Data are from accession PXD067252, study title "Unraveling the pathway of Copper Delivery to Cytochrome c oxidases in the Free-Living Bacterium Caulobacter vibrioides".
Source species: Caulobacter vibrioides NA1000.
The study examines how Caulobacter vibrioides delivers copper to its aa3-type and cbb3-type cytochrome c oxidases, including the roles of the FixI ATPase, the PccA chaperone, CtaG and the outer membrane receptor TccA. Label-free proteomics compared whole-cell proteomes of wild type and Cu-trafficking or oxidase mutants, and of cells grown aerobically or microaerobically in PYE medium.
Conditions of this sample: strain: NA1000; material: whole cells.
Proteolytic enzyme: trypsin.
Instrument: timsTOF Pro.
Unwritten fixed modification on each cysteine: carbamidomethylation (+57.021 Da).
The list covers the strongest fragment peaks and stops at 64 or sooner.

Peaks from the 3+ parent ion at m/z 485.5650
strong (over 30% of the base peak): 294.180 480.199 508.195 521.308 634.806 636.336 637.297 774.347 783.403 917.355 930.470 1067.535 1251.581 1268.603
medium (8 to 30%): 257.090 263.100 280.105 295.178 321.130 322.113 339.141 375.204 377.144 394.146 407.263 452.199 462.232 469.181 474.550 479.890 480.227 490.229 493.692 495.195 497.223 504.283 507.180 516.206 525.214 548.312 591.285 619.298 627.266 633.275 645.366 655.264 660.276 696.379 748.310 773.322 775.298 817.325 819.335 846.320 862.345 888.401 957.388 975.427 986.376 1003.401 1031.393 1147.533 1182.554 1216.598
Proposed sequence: WSNHFFDNLFK 99%
PTMs: none | Molecular formula: C71H91N17O17 | Intensity explained: 58% | Backbone bonds with an ion: 9 of 10 | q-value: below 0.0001
Annotated peaks: 263.100 internal FD, 294.180 y2, 321.130 internal SNH-18, 339.141 internal SNH, 375.204 internal NLF, 377.144 internal FDN, 407.263 y3, 479.890 p-17^3, 480.227 p-17^3 M+1, 490.229 internal FDNL, 497.223 a4, 504.283 y4-17, 508.195 b4-17, 516.206 b8-17^2, 521.308 y4, 525.214 b4, 591.285 y9^2, 619.298 y5-17, 634.806 y10^2, 636.336 y5, 655.264 b5-17, 783.403 y6, 917.355 b7-17, 930.470 y7, 1031.393 b8-17, 1067.535 y8, 1251.581 y10-17, 1268.603 y10